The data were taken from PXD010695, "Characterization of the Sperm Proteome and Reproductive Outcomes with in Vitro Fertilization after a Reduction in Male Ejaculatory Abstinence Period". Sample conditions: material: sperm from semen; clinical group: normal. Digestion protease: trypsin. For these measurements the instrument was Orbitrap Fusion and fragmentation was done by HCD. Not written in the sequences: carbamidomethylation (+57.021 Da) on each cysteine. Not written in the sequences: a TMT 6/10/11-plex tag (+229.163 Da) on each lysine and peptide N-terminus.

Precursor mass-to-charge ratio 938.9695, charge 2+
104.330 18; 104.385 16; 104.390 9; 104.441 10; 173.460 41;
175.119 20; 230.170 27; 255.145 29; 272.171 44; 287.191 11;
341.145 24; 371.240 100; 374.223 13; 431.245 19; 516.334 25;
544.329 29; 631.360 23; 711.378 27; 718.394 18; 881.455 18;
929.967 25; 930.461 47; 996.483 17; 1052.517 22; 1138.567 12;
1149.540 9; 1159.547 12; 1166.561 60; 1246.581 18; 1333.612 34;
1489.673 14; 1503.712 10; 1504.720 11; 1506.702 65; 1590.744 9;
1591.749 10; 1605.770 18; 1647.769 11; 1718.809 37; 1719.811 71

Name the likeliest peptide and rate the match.
GSGISSYGNNPQDVPR (confidence 99%)

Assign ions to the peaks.
y1 (175.12), cleaved tag (230.17), y2-NH3 (255.15), y2 (272.17), b1 (287.19), internal-PQD (341.15), y3 (371.24), b2 (374.22), b3 (431.25), a4 (516.33), b4 (544.33), b5 (631.36), y6 (711.38), b6 (718.39), b7 (881.46), prec-H2O^2 (929.97), prec-NH3^2 (930.46), y9 (996.48), b9 (1052.52), a10 (1138.57), b10-NH3 (1149.54), y10 (1159.55), b10 (1166.56), y11 (1246.58), y12 (1333.61), b13-NH3 (1489.67), y14 (1503.71), y14 iso1 (1504.72), b13 (1506.70), y15 (1590.74), y15 iso1 (1591.75), b14 (1605.77)